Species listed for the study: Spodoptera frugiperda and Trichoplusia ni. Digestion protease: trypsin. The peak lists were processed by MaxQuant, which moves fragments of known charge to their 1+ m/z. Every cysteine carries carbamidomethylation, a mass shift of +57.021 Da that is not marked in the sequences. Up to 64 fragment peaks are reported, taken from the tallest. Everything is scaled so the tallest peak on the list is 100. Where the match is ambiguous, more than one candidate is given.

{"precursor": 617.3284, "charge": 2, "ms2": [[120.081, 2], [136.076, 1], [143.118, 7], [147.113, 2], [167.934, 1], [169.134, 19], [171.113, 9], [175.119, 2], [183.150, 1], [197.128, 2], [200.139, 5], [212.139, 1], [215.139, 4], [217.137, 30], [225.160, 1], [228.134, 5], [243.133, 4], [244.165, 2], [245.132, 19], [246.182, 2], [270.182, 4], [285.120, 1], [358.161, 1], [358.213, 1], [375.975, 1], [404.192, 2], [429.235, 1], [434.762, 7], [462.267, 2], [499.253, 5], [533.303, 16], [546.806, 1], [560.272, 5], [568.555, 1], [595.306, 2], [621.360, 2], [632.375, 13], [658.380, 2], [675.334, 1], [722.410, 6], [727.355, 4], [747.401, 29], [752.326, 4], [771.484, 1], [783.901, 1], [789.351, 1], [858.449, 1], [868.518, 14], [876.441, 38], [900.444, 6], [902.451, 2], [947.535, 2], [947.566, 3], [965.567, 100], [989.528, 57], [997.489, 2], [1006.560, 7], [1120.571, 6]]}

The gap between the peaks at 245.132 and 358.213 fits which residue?
Delta = 113.081; match: leucine or isoleucine (L/I) (residue mass 113.084).

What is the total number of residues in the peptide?
The peptide is 11 residues long.

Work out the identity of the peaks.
{"175.119": "y1+", "462.267": "y4+", "533.303": "y5+", "632.375": "y6+", "747.401": "y7+", "876.441": "y8+", "989.528": "y9+", "1120.571": "y10+", "245.132": "b2+", "358.213": "b3+", "217.137": "a2+", "143.118": "int. VA-CO", "171.113": "int. VA", "215.139": "int. LE-CO", "243.133": "int. LE", "358.161": "int. LED"}

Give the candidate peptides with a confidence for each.
- LMLEDVASSLR (0.99)

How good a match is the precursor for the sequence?
The calculated value is m/z 617.3290, and the resulting error is -1.0 ppm.

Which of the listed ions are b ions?
b2 and b3.